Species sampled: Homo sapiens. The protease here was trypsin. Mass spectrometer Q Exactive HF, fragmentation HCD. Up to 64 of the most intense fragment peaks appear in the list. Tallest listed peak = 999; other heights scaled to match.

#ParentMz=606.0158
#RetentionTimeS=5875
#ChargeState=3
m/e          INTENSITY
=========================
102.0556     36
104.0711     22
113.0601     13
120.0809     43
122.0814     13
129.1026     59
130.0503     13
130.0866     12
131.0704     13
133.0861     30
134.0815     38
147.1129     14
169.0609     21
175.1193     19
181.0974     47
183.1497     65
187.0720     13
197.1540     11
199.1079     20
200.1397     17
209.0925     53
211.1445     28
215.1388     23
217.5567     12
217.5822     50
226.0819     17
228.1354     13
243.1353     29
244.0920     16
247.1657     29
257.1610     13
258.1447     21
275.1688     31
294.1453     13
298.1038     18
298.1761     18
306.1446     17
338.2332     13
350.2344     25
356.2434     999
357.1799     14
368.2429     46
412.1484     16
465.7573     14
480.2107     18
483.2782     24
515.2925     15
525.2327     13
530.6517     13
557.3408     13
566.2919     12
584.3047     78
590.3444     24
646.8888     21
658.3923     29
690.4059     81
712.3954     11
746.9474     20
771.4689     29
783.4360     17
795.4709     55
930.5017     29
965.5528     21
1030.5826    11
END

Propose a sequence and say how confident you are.
1. EPPLSLTIH(cam)LTSPVVR, 0.90

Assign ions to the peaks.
{"a1": 102.0556, "y1": 175.1193, "a2": 199.1079, "b2-H2O": 209.0925, "y2-NH3": 257.1610, "b3-H2O": 306.1446, "y8^2": 483.2782, "y14^3": 530.6517, "y5": 557.3408, "y10^2": 590.3444, "y11^2": 646.8888, "y6": 658.3923, "y12^2": 690.4059, "y13^2": 746.9474, "y7": 771.4689, "y14^2": 795.4709, "y8": 965.5528}